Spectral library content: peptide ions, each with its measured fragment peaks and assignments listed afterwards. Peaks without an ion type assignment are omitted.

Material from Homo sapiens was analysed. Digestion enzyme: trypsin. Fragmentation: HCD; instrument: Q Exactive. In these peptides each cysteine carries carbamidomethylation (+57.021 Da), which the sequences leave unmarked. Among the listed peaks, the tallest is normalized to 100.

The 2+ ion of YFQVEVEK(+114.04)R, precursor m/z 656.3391
x=101.072 y=67.0 imm. Q
x=102.056 y=11.4 imm. E
x=120.081 y=58.6 imm. F
x=136.076 y=79.2 imm. Y
x=175.119 y=38.1 y1
x=200.140 y=11.0 int(QV-CO)
x=201.124 y=12.7 int(VE-CO)
x=211.108 y=10.5 int(VE-H2O)
x=228.136 y=10.3 int(QV)
x=229.119 y=9.2 int(VE)
x=276.136 y=25.9 int(FQ)
x=283.145 y=100.0 a2
x=311.140 y=30.3 b2
x=354.178 y=9.9 int(EK(+114.04)-H2O)
x=372.190 y=4.5 int(EK(+114.04))
x=400.232 y=7.8 y2-NH3
x=417.258 y=27.3 y2
x=439.199 y=29.8 b3
x=492.269 y=31.2 y7-H2O++
x=546.301 y=31.9 y3
x=645.371 y=42.2 y4
x=756.406 y=12.1 y5-H2O
x=774.413 y=70.3 y5
x=873.480 y=61.2 y6
x=984.516 y=10.0 y7-NH3
x=1001.539 y=31.6 y7
ID confidence: 99%

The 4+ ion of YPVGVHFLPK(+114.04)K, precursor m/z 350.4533
x=110.072 y=24.8 imm. H
x=120.081 y=30.1 imm. F
x=129.103 y=15.6 y1-H2O
x=130.087 y=7.8 y1-NH3
x=136.076 y=100.0 imm. Y
x=147.113 y=9.5 y1
x=233.129 y=3.1 a2
x=254.150 y=5.3 int(PVG)
x=294.157 y=5.6 int(GVH)
x=353.219 y=4.4 int(PVGV)
x=389.252 y=4.6 y2
x=441.226 y=3.0 int(GVHF)
x=442.261 y=4.6 y6++
x=486.305 y=19.8 y3
x=490.279 y=11.7 int(PVGVH)
x=491.797 y=3.9 y7++
x=599.390 y=3.6 y4
x=637.346 y=3.3 int(PVGVHF)
ID confidence: 98%

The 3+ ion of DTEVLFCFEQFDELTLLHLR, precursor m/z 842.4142
x=101.072 y=4.4 imm. Q
x=102.056 y=23.4 imm. E
x=110.072 y=7.4 imm. H
x=120.081 y=52.2 imm. F
x=133.044 y=14.4 imm. C(cam)
x=175.119 y=18.1 y1
x=185.165 y=7.7 int(VL-CO)
x=189.087 y=25.8 a2
x=199.072 y=75.4 b2-H2O
x=201.124 y=11.7 int(EV-CO)
x=213.088 y=7.4 int(TE-H2O)
x=213.160 y=6.2 int(VL)
x=217.082 y=31.3 b2
x=229.118 y=15.1 int(EV)
x=231.098 y=15.1 int(TE)
x=233.165 y=11.6 int(LF-CO)
x=240.098 y=3.5 int(EQ-H2O)
x=245.077 y=3.4 int(DE)
x=249.124 y=5.7 int(FE-CO)
x=258.109 y=4.2 int(EQ)
x=261.160 y=9.2 int(LF)
x=277.119 y=7.7 int(FE)
x=280.112 y=27.0 int(FC-CO)
x=288.204 y=18.6 y2
x=308.107 y=40.2 int(FC)
x=328.115 y=100.0 b3-H2O
x=346.125 y=79.7 b3
x=405.177 y=7.4 int(FEQ)
x=408.236 y=3.3 y3-NH3
x=417.201 y=7.2 a4
x=421.192 y=11.6 int(LFC)
x=425.263 y=46.8 y3
x=427.184 y=10.7 b4-H2O
x=437.150 y=16.8 int(CFE)
x=445.194 y=35.0 b4
x=455.177 y=6.0 int(FCF)
x=459.213 y=2.9 int(DELT)
x=530.284 y=3.6 a5
x=538.348 y=29.8 y4
x=540.267 y=4.6 b5-H2O
x=558.280 y=7.3 b5
x=565.209 y=5.3 int(CFEQ)
x=584.220 y=6.2 int(FCFE)
x=651.432 y=18.7 y5
x=684.375 y=3.3 y11-NH3++
x=752.480 y=32.1 y6
x=757.410 y=3.1 y12++
x=830.940 y=4.9 y13++
x=865.564 y=15.0 y7
x=902.438 y=4.6 y14-NH3++
x=910.957 y=7.0 y14++
x=984.492 y=6.7 y15++
x=994.607 y=16.9 y8
x=1109.635 y=26.0 y9
x=1256.703 y=25.4 y10
x=1367.740 y=6.3 y11-NH3
x=1384.765 y=13.5 y11
x=1513.805 y=8.1 y12
x=1660.869 y=6.4 y13
ID confidence: 90%

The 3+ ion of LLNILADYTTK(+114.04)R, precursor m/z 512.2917
x=136.076 y=66.6 imm. Y
x=157.134 y=11.9 int(LA-CO)
x=158.093 y=4.0 y1-NH3
x=175.119 y=30.5 y1
x=185.129 y=10.6 int(LA)
x=187.072 y=3.3 int(AD)
x=199.181 y=100.0 a2
x=200.140 y=89.2 int(LN-CO)
x=227.176 y=37.3 b2
x=228.135 y=72.8 int(LN)
x=300.156 y=10.0 int(LAD)
x=310.180 y=2.8 y4++
x=313.224 y=3.2 a3
x=323.208 y=3.5 b3-H2O
x=324.193 y=6.2 b3-NH3
x=341.219 y=57.4 b3
x=400.231 y=3.3 y2-NH3
x=412.256 y=3.7 int(NILA)
x=417.257 y=10.2 y2
x=426.308 y=8.6 a4
x=454.303 y=12.3 b4
x=518.306 y=35.6 y3
x=619.354 y=45.4 y4
x=764.410 y=3.0 y5-H2O
x=782.418 y=27.1 y5
x=879.433 y=3.4 y6-H2O
x=897.445 y=24.1 y6
x=950.473 y=4.7 y7-H2O
x=968.482 y=30.6 y7
x=1063.562 y=2.9 y8-H2O
x=1081.566 y=22.4 y8
ID confidence: 99%